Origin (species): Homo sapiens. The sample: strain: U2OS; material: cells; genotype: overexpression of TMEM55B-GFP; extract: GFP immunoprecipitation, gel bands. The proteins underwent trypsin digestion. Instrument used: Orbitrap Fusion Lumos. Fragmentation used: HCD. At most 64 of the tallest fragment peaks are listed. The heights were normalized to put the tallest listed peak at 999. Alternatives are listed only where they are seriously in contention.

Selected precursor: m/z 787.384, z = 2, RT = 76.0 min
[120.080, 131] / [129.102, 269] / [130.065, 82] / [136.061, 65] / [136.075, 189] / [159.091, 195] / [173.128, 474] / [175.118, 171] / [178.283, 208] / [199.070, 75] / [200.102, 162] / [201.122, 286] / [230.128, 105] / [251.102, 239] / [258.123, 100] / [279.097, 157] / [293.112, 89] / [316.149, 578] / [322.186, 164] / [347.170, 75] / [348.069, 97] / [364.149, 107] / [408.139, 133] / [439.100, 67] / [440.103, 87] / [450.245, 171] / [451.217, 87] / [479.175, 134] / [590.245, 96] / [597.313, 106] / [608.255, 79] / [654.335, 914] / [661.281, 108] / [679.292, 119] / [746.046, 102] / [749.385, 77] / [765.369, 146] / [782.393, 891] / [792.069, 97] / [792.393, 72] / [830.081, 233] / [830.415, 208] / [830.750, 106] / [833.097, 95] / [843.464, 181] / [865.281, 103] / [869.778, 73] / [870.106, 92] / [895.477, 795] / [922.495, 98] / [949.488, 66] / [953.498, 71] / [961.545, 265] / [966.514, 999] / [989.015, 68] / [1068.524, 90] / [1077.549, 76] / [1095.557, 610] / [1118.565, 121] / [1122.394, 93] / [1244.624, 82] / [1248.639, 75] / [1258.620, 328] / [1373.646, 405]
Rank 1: SLDYEALQGFQFR (99%)
Elemental formula: C72H104N18O22
Calculated monoisotopic mass: 1572.7573 Da
Explained intensity: 68%
Backbone bonds with an ion: 11 of 12
Stretches of unproven order: S1-L2
Fragment matches:
[120.080, 131] Imm-F / [129.102, 269] unassigned / [130.065, 82] unassigned / [136.061, 65] unassigned / [136.075, 189] Imm-Y / [159.091, 195] unassigned / [173.128, 474] a2 / [175.118, 171] y1 / [178.283, 208] unassigned / [199.070, 75] unassigned / [200.102, 162] unassigned / [201.122, 286] b2 / [230.128, 105] unassigned / [251.102, 239] internal DY-28 / [258.123, 100] unassigned / [279.097, 157] internal DY / [293.112, 89] internal YE / [316.149, 578] b3 / [322.186, 164] y2 / [347.170, 75] unassigned / [348.069, 97] unassigned / [364.149, 107] internal YEA / [408.139, 133] internal DYE / [439.100, 67] unassigned / [440.103, 87] unassigned / [450.245, 171] y3 / [451.217, 87] unassigned / [479.175, 134] internal DYEA / [590.245, 96] b5-18 / [597.313, 106] y4 / [608.255, 79] b5 / [654.335, 914] y5 / [661.281, 108] b6-18 / [679.292, 119] b6 / [746.046, 102] unassigned / [749.385, 77] unassigned / [765.369, 146] y6-17 / [782.393, 891] y6 / [792.069, 97] unassigned / [792.393, 72] unassigned / [830.081, 233] unassigned / [830.415, 208] unassigned / [830.750, 106] unassigned / [833.097, 95] unassigned / [843.464, 181] unassigned / [865.281, 103] unassigned / [869.778, 73] unassigned / [870.106, 92] unassigned / [895.477, 795] y7 / [922.495, 98] unassigned / [949.488, 66] y8-17 / [953.498, 71] unassigned / [961.545, 265] unassigned / [966.514, 999] y8 / [989.015, 68] unassigned / [1068.524, 90] unassigned / [1077.549, 76] y9-18 / [1095.557, 610] y9 / [1118.565, 121] unassigned / [1122.394, 93] unassigned / [1244.624, 82] unassigned / [1248.639, 75] unassigned / [1258.620, 328] y10 / [1373.646, 405] y11